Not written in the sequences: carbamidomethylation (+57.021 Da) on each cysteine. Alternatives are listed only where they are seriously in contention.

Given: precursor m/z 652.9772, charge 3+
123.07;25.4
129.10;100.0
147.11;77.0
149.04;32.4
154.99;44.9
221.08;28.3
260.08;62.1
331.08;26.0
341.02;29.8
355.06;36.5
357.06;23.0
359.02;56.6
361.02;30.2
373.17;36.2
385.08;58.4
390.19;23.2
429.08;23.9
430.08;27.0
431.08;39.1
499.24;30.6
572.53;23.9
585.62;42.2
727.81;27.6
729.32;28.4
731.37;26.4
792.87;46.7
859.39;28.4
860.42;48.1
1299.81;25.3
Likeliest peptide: SDGIKDQDTHEEVLNEK
ID confidence: very strong, 99%
Elemental formula: C80H129N23O34; Explained intensity: 50%; Cleavages seen: 10 of 16; Measured neutral mass: 1955.910 Da
Identified fragments:
m/z 147.11: y1 +K
m/z 390.19: y3 +NE
m/z 731.37: y6 +EVL
m/z 860.42: y7 +E
m/z 499.24: y8(2+) +H
m/z 792.87: y13(2+)
m/z 585.62: y15(3+) +GI
m/z 260.08: b3 +SDG
m/z 373.17: b4 +I
m/z 859.39: b8
m/z 727.81: b13(2+)
m/z 129.10: y1-H2O

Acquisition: Sample details: organism: Nicotiana benthamiana. The enzyme used for digestion was trypsin. Fragment spectra were generated by HCD and measured on Orbitrap Exploris 480.